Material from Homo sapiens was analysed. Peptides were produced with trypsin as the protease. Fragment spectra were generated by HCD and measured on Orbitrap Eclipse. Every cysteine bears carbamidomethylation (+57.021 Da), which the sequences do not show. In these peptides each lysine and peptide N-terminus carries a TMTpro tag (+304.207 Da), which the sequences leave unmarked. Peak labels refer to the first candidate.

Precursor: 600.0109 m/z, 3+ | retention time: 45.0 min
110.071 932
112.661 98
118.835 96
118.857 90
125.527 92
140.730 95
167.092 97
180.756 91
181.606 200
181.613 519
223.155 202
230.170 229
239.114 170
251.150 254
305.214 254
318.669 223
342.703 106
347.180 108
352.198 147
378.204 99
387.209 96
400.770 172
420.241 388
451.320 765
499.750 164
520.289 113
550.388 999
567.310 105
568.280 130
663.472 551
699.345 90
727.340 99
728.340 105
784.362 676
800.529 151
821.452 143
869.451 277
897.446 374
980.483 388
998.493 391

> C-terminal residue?
Residue: lysine (K).

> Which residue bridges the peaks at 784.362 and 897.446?
The residue matching the gap of 113.084 is leucine or isoleucine (L/I), residue mass 113.084.

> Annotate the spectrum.
y(1) +K (451.320), y(2) +V (550.388), y(3) +L (663.472), y(4) +H (800.529), y(4)++ (400.770), b(1) +D (420.241), b(2) +F (567.310), b(3) +C (727.340), b(4) +G (784.362), b(5) +L (897.446), b(6) +T (998.493), b(7)++ +H (568.280), b(6)-H2O (980.483), a(3) (699.345), a(5) (869.451), internal HL-CO (223.155), internal TH (239.114), internal HL (251.150), internal LTH (352.198), imm(H) (110.071), tag ion (305.214)

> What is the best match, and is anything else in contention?
DFCGLTHLVK
Match probability: 0.99

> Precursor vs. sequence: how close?
Against the calculated m/z of 600.0108, the error is +0.2 ppm.

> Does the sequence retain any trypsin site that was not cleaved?
No.

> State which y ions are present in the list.
y1, y2, y3 and y4.